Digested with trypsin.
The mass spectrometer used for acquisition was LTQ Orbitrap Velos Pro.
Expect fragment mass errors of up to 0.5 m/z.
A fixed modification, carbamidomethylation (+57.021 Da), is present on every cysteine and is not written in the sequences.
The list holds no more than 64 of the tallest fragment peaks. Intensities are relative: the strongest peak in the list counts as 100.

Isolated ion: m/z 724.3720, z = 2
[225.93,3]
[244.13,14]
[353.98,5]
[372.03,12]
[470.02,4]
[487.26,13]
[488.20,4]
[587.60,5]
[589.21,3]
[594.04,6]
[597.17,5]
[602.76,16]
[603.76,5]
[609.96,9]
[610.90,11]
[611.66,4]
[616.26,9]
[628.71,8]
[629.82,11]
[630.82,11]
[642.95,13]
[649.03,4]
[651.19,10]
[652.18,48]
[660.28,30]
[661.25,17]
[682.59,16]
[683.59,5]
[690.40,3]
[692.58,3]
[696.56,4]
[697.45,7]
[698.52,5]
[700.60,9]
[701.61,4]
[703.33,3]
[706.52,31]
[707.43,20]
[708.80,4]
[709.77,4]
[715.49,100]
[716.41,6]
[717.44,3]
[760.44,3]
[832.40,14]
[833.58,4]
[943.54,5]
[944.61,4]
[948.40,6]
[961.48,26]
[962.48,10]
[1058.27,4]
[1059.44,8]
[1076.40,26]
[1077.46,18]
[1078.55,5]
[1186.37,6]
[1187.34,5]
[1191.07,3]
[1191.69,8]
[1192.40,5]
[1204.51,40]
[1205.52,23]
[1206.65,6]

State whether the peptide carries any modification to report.
No, nothing to report.

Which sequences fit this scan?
{"KQDDEGSTSKKPK": "99%"}

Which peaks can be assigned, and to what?
- y(2), 244.13
- b(3), 372.03
- b(4)-NH3, 470.02
- b(4), 487.26
- b(4)+i, 488.20
- b(11)^2, 602.76
- b(5), 616.26
- b(12)^2 or y(12)-H2O^2, 651.19
- y(12)^2, 660.28
- precursor-H2O^2, 715.49
- y(8), 832.40
- y(8)+i, 833.58
- y(9)-H2O, 943.54
- y(9)-H2O+i, 944.61
- b(9), 948.40
- y(9), 961.48
- y(9)+i, 962.48
- b(10) or y(10), 1076.40
- y(11), 1191.69
- b(11), 1204.51
- b(11)+i, 1205.52

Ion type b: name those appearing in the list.
b3, b4, b5, b9 and b11.

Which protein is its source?
X-ray repair cross-complementing protein 6 (Xrcc6, P23475), residues 542 to 554.

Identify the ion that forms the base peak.
Ion: precursor-H2O^2. m/z: 715.49. Corresponds to the whole peptide after loss of water.